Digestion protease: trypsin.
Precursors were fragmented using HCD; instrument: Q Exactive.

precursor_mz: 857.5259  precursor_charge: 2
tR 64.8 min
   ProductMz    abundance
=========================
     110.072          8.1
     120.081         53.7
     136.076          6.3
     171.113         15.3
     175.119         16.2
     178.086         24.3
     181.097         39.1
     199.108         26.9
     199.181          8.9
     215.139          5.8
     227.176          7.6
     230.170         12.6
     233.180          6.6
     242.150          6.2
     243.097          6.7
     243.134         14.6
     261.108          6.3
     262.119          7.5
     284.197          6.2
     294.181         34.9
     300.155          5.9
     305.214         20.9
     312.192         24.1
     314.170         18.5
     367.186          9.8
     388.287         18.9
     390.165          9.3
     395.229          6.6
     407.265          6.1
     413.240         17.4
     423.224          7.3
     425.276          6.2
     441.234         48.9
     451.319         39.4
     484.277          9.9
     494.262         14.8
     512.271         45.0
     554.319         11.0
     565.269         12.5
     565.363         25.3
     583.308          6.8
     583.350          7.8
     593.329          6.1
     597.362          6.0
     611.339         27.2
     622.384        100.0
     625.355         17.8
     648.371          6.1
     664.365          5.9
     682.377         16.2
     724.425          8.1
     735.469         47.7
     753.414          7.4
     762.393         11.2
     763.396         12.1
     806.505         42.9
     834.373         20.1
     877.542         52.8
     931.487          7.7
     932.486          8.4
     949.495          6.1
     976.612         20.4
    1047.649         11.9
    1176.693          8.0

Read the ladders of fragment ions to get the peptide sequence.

For the precursor at m/z 857.5259 in charge state 2+, the neutral mass is 1713.037 Da.

y ladder, read from the C-terminal end, beginning with water plus a proton (19.018):
y1 451.319: +432.301 = K(+304.21)
y2 565.363: +114.044 = N
y3 622.384: +57.021 = G
y4 735.469: +113.085 = L/I
y5 806.505: +71.036 = A
y6 877.542: +71.037 = A
y7 976.612: +99.070 = V
y8 1047.649: +71.037 = A
y9 1176.693: +129.044 = E
Taking the last y ion from MH+ leaves 537.35 = a gap, not read here

b-ion series, N-terminus onward, starting at 1.007 (a proton):
b2 227.176: +226.169 = a gap consistent with L/I + L/I
b4 425.276: +198.100 = a gap that may be P + T (this step gives no order)

Between the cleavages of b 425.276 and y 1176.693, by the precursor mass: 113.08 = L/I

These steps get as far as (226.169 Da)(198.100 Da)LEAVAALGNK(+304.21), leaving the gaps open. Leu and Ile weigh the same, so both are written L.

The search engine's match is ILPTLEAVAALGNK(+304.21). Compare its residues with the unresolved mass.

226.169 Da is IL, whose residues add up to 226.168.
198.100 Da is PT, whose residues add up to 198.100.
The whole peptide comes to 1713.036 Da, against 1713.037 measured.

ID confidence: very strong
Fragment ions:
* 199.181 = a2
* 227.176 = b2
* 242.150 = int AVA
* 294.181 = int LPT-H2O
* 300.155 = int EAV
* 305.214 = whole tag
* 312.192 = int LPT
* 314.170 = int LEA
* 407.265 = b4-H2O
* 413.240 = int LEAV
* 425.276 = b4
* 441.234 = int PTLE
* 451.319 = y1
* 512.271 = int PTLEA
* 565.363 = y2
* 611.339 = int PTLEAV
* 622.384 = y3
* 735.469 = y4
* 806.505 = y5
* 877.542 = y6
* 976.612 = y7
* 1047.649 = y8
* 1176.693 = y9